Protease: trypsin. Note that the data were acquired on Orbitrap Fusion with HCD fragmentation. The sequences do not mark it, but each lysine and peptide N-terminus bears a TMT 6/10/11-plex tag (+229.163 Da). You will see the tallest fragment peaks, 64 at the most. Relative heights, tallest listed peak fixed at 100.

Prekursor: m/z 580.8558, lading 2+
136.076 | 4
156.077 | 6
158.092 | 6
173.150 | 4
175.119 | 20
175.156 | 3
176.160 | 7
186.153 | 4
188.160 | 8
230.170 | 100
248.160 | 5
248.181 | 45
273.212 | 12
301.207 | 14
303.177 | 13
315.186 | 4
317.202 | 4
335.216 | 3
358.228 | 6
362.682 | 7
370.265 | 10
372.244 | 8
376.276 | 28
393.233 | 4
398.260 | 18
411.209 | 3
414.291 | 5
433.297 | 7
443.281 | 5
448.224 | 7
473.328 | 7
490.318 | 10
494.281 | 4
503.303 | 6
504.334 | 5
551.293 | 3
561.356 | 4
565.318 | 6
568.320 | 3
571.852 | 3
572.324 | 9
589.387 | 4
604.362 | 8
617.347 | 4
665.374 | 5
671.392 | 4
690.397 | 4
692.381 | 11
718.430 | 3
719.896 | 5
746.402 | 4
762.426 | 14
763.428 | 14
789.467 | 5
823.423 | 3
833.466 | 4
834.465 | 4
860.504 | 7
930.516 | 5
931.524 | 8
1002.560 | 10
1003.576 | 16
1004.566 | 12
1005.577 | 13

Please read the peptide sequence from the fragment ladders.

The precursor's neutral mass is 1159.697 Da, given m/z 580.8558 and charge 2+.

Series: y; read from: C-terminus; start: water plus a proton (19.018):
y1 376.276: +357.258 = K(+229.16)
y2 490.318: +114.042 = N
y3 589.387: +99.069 = V
y4 718.430: +129.043 = E
y5 789.467: +71.037 = A
y6 860.504: +71.037 = A
Remainder from the last y ion to MH+: 300.20 = A with the terminal +229.16

From a start of one proton (1.007), the b ions read from the N-terminal end:
b1 301.207: +300.200 = A with the terminal +229.16
b2 372.244: +71.037 = A
b3 443.281: +71.037 = A
b4 572.324: +129.043 = E
b5 671.392: +99.068 = V
Whole peptide (MH+, less water) minus the last b ion: 471.30 = possibly K(+229.16) + N

The match is AAAEVNK (calculated mass 1159.697 Da).

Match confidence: confident, 99%
Identified fragments:
* 230.170 = intact tag
* 273.212 = a1
* 301.207 = b1
* 372.244 = b2
* 376.276 = y1
* 443.281 = b3
* 490.318 = y2
* 571.852 = precursor-H2O^2+
* 572.324 = b4
* 589.387 = y3
* 671.392 = b5
* 718.430 = y4
* 789.467 = y5
* 860.504 = y6